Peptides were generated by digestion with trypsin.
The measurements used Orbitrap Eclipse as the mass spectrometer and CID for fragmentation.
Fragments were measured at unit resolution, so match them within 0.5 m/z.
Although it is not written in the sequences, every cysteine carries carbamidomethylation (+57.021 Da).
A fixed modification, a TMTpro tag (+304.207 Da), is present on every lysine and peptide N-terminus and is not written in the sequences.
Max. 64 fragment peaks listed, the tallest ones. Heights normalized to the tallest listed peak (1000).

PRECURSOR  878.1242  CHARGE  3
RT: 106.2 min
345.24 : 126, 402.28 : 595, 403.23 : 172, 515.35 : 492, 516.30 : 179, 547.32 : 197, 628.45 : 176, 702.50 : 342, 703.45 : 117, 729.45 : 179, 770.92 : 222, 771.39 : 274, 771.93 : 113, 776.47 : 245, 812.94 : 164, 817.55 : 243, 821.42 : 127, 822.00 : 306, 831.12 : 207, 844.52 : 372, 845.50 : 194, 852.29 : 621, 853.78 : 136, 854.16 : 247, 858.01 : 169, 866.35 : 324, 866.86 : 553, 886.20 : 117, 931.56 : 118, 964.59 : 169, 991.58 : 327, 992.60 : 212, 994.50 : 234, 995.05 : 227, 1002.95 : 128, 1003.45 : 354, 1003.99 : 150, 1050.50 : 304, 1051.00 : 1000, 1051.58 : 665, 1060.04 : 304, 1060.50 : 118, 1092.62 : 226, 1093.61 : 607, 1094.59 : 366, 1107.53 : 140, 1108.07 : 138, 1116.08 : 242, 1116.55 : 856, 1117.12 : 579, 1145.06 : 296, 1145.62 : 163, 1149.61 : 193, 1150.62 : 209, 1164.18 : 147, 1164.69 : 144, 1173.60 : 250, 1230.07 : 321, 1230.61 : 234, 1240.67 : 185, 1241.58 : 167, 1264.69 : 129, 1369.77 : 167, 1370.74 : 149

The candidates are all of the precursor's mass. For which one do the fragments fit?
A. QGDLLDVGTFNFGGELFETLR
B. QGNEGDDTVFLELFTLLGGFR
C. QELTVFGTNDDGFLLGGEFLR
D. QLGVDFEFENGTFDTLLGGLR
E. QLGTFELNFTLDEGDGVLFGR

Choice D, QLGVDFEFENGTFDTLLGGLR.

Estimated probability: 0.99
Annotation: y3 (345.24) | y4 (402.28) | y4 iso1 (403.23) | y5 (515.35) | y5 iso1 (516.30) | y6 (628.45) | b4 (702.50) | b4 iso1 (703.45) | y7 (729.45) | b5 (817.55) | b12²⁺ (821.42) | y8 (844.52) | y8 iso1 (845.50) | b13-H2O²⁺ (886.20) | b6 (964.59) | y9 (991.58) | y9 iso1 (992.60) | b15²⁺ (1003.45) | b16-H2O²⁺ (1050.50) | y10 (1092.62) | b7 (1093.61) | b7 iso1 (1094.59) | b17²⁺ (1116.55) | b18²⁺ (1145.06) | y11 (1149.61) | b19-H2O²⁺ (1164.18) | b20²⁺ (1230.07) | b8 (1240.67) | b8 iso1 (1241.58) | b9 (1369.77) | b9 iso1 (1370.74)